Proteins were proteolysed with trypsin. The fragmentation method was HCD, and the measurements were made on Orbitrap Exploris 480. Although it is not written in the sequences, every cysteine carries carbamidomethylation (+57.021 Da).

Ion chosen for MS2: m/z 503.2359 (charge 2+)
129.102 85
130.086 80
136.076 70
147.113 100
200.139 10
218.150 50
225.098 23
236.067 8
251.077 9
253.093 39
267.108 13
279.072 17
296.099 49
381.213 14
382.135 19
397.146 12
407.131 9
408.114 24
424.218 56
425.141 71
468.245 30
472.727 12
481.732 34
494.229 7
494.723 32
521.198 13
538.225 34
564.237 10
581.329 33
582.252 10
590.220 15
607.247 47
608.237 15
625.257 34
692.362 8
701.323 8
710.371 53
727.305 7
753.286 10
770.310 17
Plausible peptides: {"(carb)-DHEISYAK": "probable, 90%"}
Modified residues: carbamylation on the N-terminus | Formula: C43H64N12O16 | Precursor mass error: +0.9 ppm | Explained intensity: 77% | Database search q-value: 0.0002 | Order taken from the database: none
Ions assigned: 129.10 [y1-H2O], 130.09 [y1-NH3], 136.08 [immonium Y], 147.11 [y1], 200.14 [y2-H2O], 218.15 [y2], 267.11 [int(HE)], 296.10 [b2], 381.21 [y3], 397.15 [a3], 407.13 [b3-H2O], 424.22 [y7 2+], 425.14 [b3], 468.25 [y4], 494.23 [p-H2O 2+], 494.72 [p-NH3 2+], 538.23 [b4], 581.33 [y5], 607.25 [b5-H2O], 625.26 [b5], 692.36 [y6-H2O], 710.37 [y6], 770.31 [b6-H2O]